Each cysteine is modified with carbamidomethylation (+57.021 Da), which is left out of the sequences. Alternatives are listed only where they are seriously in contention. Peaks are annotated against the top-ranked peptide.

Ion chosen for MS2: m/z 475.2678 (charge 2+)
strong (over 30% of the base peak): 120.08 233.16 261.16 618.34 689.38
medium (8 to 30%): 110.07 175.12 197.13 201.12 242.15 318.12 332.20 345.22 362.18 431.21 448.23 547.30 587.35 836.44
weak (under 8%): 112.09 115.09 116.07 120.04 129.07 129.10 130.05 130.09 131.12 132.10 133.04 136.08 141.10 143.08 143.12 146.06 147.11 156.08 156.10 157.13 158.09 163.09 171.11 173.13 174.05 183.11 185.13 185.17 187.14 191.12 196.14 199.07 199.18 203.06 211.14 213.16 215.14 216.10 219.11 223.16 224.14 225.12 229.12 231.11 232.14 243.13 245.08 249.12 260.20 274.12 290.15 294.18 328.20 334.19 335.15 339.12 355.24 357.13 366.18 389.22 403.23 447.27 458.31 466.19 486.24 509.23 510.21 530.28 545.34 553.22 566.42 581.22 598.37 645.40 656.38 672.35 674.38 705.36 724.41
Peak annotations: y1 +R 175.12, y2 +C 335.15, y3 +L 448.23, y4 +V 547.30, y5 +A 618.34, y6 +A 689.38, y7 +F 836.44, b2 +LF 261.16, b3 +A 332.20, b4 +A 403.23, y1-NH3 158.09, y2-NH3 318.12, y3-NH3 431.21, y4-NH3 530.28, y6-NH3 672.35, a2 233.16, internal-AA-CO 115.09, internal-AA 143.08, internal-AV-CO 143.12, internal-AV 171.11, internal-VL-CO 185.17, internal-FA-CO 191.12, internal-VL 213.16, internal-FA 219.11, internal-AAV 242.15, internal-LC 274.12, internal-FAA 290.15, internal-AAVL 355.24, internal-FAAV 389.22, Imm-R-NH3 112.09, Imm-F 120.08, Imm-C(cam) 133.04
Interpretation: LFAAVLCR
Posterior probability: 99%
Modified residues: only the fixed ones
Chemical formula: C43H72N12O10S
Error: -0.5 ppm
Intensity explained: 70%
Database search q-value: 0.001
Precursor neutral mass: 948.521 Da

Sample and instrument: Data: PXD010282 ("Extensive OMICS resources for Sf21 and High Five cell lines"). Species in the dataset: Spodoptera frugiperda and Trichoplusia ni. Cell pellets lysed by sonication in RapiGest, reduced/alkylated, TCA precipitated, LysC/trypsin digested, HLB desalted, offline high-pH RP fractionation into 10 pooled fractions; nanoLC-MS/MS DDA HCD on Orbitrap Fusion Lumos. Sample details: strain: Sf21; material: cells; extract: tryptic peptides, high pH reversed-phase prefractionated; method: MaxQuant Andromeda peak list, HCD FTMS. Enzyme: trypsin. Peaks come from MaxQuant's processed lists, in which most multiply charged fragments are given as 1+.